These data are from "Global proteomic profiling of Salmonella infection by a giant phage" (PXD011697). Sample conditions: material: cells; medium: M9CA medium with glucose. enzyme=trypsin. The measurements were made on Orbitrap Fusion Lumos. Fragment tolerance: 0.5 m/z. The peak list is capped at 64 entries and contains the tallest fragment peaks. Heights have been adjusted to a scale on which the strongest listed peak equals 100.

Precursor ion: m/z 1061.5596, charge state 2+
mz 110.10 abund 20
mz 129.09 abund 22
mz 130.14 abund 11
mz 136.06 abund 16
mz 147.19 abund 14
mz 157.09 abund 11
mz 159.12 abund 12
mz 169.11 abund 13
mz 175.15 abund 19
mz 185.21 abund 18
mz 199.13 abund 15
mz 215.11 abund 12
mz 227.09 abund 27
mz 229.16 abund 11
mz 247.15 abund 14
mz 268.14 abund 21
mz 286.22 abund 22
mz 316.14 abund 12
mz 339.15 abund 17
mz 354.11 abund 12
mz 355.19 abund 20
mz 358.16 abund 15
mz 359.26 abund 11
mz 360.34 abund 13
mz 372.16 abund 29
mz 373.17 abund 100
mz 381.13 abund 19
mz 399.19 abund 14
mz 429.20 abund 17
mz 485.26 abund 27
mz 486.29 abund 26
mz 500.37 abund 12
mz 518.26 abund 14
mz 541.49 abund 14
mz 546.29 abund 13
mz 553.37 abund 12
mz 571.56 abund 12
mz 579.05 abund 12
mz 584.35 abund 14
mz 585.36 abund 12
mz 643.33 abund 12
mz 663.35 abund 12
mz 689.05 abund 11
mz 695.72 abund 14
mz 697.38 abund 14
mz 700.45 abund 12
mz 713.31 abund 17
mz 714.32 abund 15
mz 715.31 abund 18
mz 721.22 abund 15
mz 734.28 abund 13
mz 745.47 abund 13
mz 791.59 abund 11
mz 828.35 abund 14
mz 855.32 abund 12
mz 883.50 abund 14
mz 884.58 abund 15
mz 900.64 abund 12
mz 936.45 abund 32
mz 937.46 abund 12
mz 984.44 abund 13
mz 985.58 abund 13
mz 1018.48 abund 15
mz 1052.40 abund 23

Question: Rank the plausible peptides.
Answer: ALTLFATHYFELTQLPEK 0.99

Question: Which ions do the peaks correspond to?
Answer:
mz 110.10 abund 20 H immonium
mz 129.09 abund 22 y_1-H2O
mz 130.14 abund 11 ?
mz 136.06 abund 16 Y immonium
mz 147.19 abund 14 y_1
mz 157.09 abund 11 a_2
mz 159.12 abund 12 ?
mz 169.11 abund 13 ?
mz 175.15 abund 19 ?
mz 185.21 abund 18 b_2
mz 199.13 abund 15 ?
mz 215.11 abund 12 ?
mz 227.09 abund 27 ?
mz 229.16 abund 11 ?
mz 247.15 abund 14 ?
mz 268.14 abund 21 b_3-H2O
mz 286.22 abund 22 b_3
mz 316.14 abund 12 ?
mz 339.15 abund 17 ?
mz 354.11 abund 12 ?
mz 355.19 abund 20 y_3-H2O
mz 358.16 abund 15 ?
mz 359.26 abund 11 ?
mz 360.34 abund 13 ?
mz 372.16 abund 29 ?
mz 373.17 abund 100 y_3
mz 381.13 abund 19 b_4-H2O
mz 399.19 abund 14 b_4
mz 429.20 abund 17 ?
mz 485.26 abund 27 ?
mz 486.29 abund 26 y_4
mz 500.37 abund 12 ?
mz 518.26 abund 14 a_5
mz 541.49 abund 14 ?
mz 546.29 abund 13 b_5
mz 553.37 abund 12 ?
mz 571.56 abund 12 ?
mz 579.05 abund 12 ?
mz 584.35 abund 14 ?
mz 585.36 abund 12 ?
mz 643.33 abund 12 ?
mz 663.35 abund 12 ?
mz 689.05 abund 11 ?
mz 695.72 abund 14 ?
mz 697.38 abund 14 y_6-H2O
mz 700.45 abund 12 b_7-H2O
mz 713.31 abund 17 ?
mz 714.32 abund 15 ?
mz 715.31 abund 18 y_6
mz 721.22 abund 15 ?
mz 734.28 abund 13 ?
mz 745.47 abund 13 ?
mz 791.59 abund 11 ?
mz 828.35 abund 14 y_7
mz 855.32 abund 12 b_8
mz 883.50 abund 14 ?
mz 884.58 abund 15 ?
mz 900.64 abund 12 ?
mz 936.45 abund 32 ?
mz 937.46 abund 12 ?
mz 984.44 abund 13 ?
mz 985.58 abund 13 ?
mz 1018.48 abund 15 b_9
mz 1052.40 abund 23 prec-H2O++

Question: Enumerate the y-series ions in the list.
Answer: y1, y3, y4, y6 and y7.

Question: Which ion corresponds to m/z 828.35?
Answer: mz=828.35; ion=y_7; description=the last 7 residues (LTQLPEK), charge 1+

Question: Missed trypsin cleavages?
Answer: Missed sites: 0.

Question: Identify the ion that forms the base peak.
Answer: The annotation at m/z 373.17 is y_3, which stands for the last 3 residues (PEK), charge 1+.